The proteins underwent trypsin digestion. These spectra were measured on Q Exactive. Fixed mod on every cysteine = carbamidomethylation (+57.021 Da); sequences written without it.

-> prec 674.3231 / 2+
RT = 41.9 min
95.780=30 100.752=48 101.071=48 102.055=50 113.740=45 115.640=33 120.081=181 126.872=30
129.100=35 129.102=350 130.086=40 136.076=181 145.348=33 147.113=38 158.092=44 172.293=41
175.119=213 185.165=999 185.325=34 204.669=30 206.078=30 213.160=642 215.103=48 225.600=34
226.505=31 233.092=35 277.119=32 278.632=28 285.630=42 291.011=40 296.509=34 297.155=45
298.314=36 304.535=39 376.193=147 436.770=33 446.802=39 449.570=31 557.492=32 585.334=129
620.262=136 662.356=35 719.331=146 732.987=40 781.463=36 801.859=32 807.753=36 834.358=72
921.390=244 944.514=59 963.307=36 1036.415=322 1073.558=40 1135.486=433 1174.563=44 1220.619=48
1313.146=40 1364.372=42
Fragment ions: 102.055 is imm E, 158.092 is y1-17, 175.119 is y1, 185.165 is a2, 213.160 is b2, 215.103 is int VD, 376.193 is y3, 620.262 is y5, 719.331 is y6, 834.358 is y7, 921.390 is y8, 1036.415 is y9, 1135.486 is y10
Call: VLVDSDVEDNSR
Confidence in the match: almost certain
Modified residues: none; Chemical formula: C54H90N16O24; Theoretical neutral mass: 1346.6314 Da; Mass error: +0.2 ppm; Matched intensity: 60%; Cleavage: one end was not made by the enzyme